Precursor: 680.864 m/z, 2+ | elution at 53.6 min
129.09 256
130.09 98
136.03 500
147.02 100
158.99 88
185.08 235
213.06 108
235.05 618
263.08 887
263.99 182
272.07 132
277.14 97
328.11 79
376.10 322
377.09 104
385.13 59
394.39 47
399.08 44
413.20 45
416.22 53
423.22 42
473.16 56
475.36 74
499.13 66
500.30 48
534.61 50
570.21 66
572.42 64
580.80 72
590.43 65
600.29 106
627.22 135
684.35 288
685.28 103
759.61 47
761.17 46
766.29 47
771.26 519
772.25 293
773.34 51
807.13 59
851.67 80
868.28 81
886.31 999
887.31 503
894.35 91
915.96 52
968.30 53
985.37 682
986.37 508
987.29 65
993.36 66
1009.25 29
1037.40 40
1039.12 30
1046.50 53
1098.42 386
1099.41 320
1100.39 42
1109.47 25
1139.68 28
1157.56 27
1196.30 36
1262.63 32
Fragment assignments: y2+ = 272.07 | y3+ = 385.13 | y4+ = 499.13 | y5+ = 570.21 | y6+ = 627.22 | y7+ = 684.35 | y8+ = 771.26 | y9+ = 886.31 | y10+ = 985.37 | y11+ = 1098.42 | b2+ = 263.08 | b3+ = 376.10 | y9-H2O+ = 868.28 | y10-NH3+ = 968.30 | a2+ = 235.05 | imm. Y = 136.03 | b3+ M+1 = 377.09 | y7+ M+1 = 685.28 | y8+ M+1 = 772.25 | y9+ M+1 = 887.31 | y10+ M+1 = 986.37 | y11+ M+1 = 1099.41
Shortlist:
- VYLVDSGGANLPR (confidence 0.99)
Molecular formula: C60H97N17O19
Share of listed intensity explained: 72%
Measured neutral mass: 1359.713 Da
Stretches of unproven order: V1-Y2, P12-R13

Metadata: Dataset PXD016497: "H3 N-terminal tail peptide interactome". Sample: Xenopus laevis. Sample details: material: egg extract; extract: biotinylated H3.3 N-terminal tail peptide pull-down, streptavidin beads. Protein digestion was performed with trypsin. Measured on Orbitrap Fusion (HCD). Fragments were measured at unit resolution, so match them within 0.5 m/z.